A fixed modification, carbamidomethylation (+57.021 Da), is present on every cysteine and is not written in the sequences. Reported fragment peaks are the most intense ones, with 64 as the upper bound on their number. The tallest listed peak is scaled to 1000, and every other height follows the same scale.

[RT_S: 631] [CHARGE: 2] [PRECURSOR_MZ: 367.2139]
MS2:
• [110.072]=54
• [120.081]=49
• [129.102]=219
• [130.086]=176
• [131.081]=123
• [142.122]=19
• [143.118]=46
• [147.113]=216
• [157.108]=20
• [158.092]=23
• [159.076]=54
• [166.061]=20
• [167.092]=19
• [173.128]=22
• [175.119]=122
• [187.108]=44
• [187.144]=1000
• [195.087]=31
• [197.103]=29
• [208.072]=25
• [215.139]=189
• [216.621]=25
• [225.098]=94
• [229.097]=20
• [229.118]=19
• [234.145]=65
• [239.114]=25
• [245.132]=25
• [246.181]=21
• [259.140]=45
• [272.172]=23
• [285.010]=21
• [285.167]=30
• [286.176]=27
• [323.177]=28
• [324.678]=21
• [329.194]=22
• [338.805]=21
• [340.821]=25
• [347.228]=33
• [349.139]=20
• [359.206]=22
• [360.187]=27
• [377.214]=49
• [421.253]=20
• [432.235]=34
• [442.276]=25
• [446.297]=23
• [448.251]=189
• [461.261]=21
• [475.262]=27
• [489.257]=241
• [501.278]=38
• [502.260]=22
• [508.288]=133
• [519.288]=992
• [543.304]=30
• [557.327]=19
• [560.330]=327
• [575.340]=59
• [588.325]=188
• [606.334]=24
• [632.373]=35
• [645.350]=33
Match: TLAATTR (almost certain, 99%)
Error: +0.3 ppm
Share of listed intensity explained: 49%
Bonds covered: 5 of 6
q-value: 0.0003
From protein: Uncharacterized protein (A0A0F7SJ24)
Position in protein: 378-384
Organism: Phaffia rhodozyma
Assigned peaks:
157.108 y1-H2O+
158.092 y1-NH3+
175.119 y1+
187.144 a2+
215.139 b2+
259.140 y2-NH3+
286.176 b3+
359.206 y3-H2O+
360.187 y3-NH3+
377.214 y3+
448.251 y4+
501.278 y5-H2O+
502.260 y5-NH3+
519.288 y5+
632.373 y6+

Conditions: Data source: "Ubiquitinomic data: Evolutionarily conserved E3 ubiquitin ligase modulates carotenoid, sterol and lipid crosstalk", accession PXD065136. In terms of species, the sample is from Phaffia rhodozyma. The sample was digested using trypsin. Measured on Q Exactive HF-X (HCD).